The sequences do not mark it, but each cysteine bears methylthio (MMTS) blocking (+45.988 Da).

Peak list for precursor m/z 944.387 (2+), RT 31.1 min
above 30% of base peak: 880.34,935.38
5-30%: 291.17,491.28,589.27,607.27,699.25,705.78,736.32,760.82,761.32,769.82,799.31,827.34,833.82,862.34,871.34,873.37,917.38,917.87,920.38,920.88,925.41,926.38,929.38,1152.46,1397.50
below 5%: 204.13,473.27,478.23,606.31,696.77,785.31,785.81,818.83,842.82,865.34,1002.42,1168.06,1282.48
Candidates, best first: none found

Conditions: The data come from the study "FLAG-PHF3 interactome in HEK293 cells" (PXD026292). The analysed material came from Homo sapiens. Sample conditions: strain: HEK293T; material: cells (anti-FLAG immunoprecipitate); time: 48 h after transfection. Proteins were subjected to digestion with trypsin. Note that the data were acquired on Q Exactive with HCD fragmentation.